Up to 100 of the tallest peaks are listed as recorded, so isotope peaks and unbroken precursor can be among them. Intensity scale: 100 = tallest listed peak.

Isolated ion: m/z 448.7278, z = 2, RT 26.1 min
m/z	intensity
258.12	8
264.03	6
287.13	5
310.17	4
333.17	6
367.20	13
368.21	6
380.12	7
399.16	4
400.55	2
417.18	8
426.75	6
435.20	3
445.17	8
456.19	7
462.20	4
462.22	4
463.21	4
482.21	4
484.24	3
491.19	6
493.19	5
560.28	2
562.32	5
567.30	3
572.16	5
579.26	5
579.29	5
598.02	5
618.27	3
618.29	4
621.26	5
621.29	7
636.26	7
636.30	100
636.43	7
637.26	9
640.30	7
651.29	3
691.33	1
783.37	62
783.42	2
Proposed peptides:
1. LFGPDGYK (firm)
Modified residues: none; Formula: C43H61N9O12; Monoisotopic mass: 895.4440 Da; Error: -3.3 ppm; Intensity explained: 53%; Cleavages seen: 5 of 7; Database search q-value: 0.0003; Taxon: Caulobacter vibrioides
Peak labels:
mz,ion
310.17,y2
367.20,y3
417.18,int(FGPD)
579.29,y5
618.29,y6-H2O
636.30,y6
783.37,y7

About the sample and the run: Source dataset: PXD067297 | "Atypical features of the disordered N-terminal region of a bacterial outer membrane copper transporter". Origin (species): Caulobacter vibrioides NA1000. Sample details: strain: NA1000; medium: PYE. The proteins had been digested by trypsin. Measurements were performed with timsTOF Pro as the instrument.